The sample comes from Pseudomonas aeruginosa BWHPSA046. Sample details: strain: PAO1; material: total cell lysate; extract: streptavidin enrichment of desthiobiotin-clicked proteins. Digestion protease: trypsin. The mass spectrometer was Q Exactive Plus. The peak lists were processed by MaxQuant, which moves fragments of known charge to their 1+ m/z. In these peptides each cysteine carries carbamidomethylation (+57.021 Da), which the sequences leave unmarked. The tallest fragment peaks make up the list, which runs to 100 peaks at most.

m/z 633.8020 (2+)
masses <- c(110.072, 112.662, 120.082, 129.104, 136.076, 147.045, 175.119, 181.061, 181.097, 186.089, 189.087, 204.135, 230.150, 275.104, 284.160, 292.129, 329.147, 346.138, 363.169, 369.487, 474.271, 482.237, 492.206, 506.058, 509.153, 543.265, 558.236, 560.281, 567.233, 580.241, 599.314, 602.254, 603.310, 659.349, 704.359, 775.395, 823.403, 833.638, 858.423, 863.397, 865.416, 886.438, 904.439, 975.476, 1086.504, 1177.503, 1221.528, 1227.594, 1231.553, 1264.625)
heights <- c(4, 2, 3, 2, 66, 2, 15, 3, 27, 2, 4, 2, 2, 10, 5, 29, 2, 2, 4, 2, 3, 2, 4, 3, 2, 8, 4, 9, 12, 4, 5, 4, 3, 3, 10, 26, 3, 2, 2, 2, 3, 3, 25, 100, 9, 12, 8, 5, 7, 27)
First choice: YQAEATEAVER
ID confidence: 0.99
Share of listed intensity explained: 63%
Precursor neutral mass: 1265.589 Da
Annotation:
975.476  y9
136.076  Y immonium
292.129  b2
775.395  y7
904.439  y8
175.119  y1
704.359  y6
275.104  b2-NH3
1086.504  y10-NH3
543.265  y10-H2O++
492.206  b4
363.169  b3
603.310  y5
474.271  y4
346.138  b3-NH3
329.147  int QAE